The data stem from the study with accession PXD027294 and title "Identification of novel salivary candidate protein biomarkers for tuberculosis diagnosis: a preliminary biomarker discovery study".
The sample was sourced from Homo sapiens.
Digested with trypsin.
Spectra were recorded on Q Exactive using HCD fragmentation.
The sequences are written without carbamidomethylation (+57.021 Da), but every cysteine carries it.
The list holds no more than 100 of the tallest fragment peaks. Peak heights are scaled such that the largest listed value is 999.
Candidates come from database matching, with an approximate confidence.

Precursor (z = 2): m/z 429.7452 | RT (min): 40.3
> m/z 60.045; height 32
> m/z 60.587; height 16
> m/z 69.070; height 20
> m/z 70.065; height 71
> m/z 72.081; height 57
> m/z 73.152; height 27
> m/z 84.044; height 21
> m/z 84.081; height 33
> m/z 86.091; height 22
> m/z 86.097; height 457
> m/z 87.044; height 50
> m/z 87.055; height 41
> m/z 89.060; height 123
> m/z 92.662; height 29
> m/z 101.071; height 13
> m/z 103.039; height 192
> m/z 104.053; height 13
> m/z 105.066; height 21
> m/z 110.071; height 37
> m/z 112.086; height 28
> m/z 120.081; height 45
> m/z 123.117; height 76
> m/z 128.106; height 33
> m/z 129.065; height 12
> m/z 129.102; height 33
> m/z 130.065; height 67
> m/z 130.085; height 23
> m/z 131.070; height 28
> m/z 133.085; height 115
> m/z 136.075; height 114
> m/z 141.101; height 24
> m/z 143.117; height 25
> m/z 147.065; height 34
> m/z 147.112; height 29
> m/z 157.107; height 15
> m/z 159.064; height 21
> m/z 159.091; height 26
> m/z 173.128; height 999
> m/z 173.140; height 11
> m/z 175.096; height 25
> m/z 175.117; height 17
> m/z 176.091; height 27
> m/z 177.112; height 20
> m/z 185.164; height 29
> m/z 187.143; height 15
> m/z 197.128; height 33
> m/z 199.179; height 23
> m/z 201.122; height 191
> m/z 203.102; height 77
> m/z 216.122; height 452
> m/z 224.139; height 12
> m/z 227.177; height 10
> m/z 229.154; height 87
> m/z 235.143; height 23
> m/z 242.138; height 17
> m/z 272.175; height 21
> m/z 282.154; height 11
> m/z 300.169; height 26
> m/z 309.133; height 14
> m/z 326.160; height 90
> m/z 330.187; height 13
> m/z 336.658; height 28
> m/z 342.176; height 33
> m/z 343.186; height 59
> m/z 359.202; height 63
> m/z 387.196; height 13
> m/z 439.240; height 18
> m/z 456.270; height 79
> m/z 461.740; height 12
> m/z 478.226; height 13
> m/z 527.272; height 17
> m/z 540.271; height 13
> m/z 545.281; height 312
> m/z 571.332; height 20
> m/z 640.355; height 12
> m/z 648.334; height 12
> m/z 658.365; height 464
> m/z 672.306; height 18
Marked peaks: y2 at 203.102; y3 at 359.202; y4 at 545.281; y5 at 658.365; b2 at 201.122; y3-NH3 at 342.176; y4-H2O at 527.272; y5-H2O at 640.355; a1 at 60.045; a2 at 173.128; int II-CO at 199.179; int II at 227.177; int IW-CO at 272.175; int IW at 300.169; int WR at 343.186; int IWR at 456.270; imm P at 70.065; imm L/I at 86.097; imm R-NH3 at 112.086; imm W at 159.091
Best hit: SIIWRPS (probable, 90%)
Modifications: none | Molecular formula: C40H63N11O10 | Calculated monoisotopic mass: 857.4759 Da | Share of listed intensity explained: 55% | From protein: Alpha-2-macroglobulin-like protein 1 (A2ML1, A8K2U0) | Location: 658-664 | Taxon: Homo sapiens | Measured neutral mass: 857.476 Da | Residues whose order the peaks leave open: S1-I2, P6-S7